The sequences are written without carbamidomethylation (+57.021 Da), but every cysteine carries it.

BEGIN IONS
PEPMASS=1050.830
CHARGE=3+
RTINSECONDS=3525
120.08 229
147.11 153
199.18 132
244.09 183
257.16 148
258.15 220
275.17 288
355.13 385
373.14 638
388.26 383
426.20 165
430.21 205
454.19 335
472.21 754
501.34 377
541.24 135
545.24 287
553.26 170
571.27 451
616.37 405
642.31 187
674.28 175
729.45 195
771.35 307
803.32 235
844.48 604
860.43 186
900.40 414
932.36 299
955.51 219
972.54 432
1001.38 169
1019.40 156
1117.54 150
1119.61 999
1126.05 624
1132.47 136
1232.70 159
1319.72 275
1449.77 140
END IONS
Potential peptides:
* EDQVVAEEPGFQDEEESLFQDIDLLQK: 0.99
Intensity explained: 86% | Bond coverage: 17 of 26 | Source protein: Meiotic recombination protein DMC1/LIM15 homolog (DMC1, Q14565) | Taxon: Homo sapiens
Fragment matches:
| m/z | ion |
|---|---|
| 120.08 | immonium F |
| 147.11 | y1 |
| 244.09 | DQ internal |
| 257.16 | y2-H2O |
| 258.15 | y2-NH3 |
| 275.17 | y2 |
| 355.13 | b3-H2O |
| 373.14 | b3 |
| 388.26 | y3 |
| 430.21 | PGFQ internal |
| 454.19 | b4-H2O |
| 472.21 | b4 |
| 501.34 | y4 |
| 545.24 | PGFQD internal |
| 553.26 | b5-H2O |
| 571.27 | b5 |
| 616.37 | y5 |
| 642.31 | b6 |
| 674.28 | PGFQDE internal |
| 729.45 | y6 |
| 771.35 | b7 |
| 844.48 | y7 |
| 900.40 | b8 |
| 955.51 | y8-NH3 |
| 972.54 | y8 |
| 1117.54 | y19-NH3(2+) |
| 1119.61 | y9 |
| 1126.05 | y19(2+) |
| 1232.70 | y10 |
| 1319.72 | y11 |

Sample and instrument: Organism(s): Homo sapiens. Enzyme used for proteolysis: trypsin. Tandem mass spectra were obtained by HCD.